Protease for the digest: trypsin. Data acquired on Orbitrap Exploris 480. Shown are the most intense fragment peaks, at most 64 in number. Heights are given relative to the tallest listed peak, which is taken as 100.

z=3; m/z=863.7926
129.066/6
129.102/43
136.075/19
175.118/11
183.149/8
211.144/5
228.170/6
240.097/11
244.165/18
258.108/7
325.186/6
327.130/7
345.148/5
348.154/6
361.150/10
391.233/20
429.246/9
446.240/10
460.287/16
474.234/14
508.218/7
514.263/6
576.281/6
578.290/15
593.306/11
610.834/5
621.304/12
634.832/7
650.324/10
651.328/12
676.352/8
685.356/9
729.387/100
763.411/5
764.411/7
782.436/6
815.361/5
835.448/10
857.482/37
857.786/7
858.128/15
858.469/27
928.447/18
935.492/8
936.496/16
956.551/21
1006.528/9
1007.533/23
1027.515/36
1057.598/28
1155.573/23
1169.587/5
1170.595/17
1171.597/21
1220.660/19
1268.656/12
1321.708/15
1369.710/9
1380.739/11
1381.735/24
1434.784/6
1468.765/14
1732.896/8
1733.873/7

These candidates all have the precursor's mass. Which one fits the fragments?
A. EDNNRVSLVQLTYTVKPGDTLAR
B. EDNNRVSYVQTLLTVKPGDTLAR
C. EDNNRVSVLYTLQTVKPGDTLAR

Candidate A. Count the b and y ions that match: 22 for A, 9 for B and 11 for C.

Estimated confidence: 0.99
Interpreted peaks:
mz,ion
729.39,y7
857.48,y8
1027.52,b9
1057.60,y10
858.47,p-18^3 iso2
1155.57,b10
956.55,y9
136.08,Y immonium
1220.66,y11
928.45,b8
460.29,y4
1321.71,y12
858.13,p-18^3 iso1
578.29,b10^2
1268.66,b11
175.12,y1
1369.71,b12
429.25,y8^2
685.36,b12^2
676.35,b12-18^2
1732.90,b15
857.79,p-18^3
634.83,b11^2
514.26,b9^2
228.17,internal VK
782.44,y21^3
1434.78,y13
610.83,y11^2
815.36,b7
Likely co-fragmented peptide: EQSPLYATAIGTGPYR, 2+, precursor 862.44. Ions: b2 258.11, y5 593.31, y6 650.32, y7 763.41, y9 935.49, y10 1006.53, y11 1169.59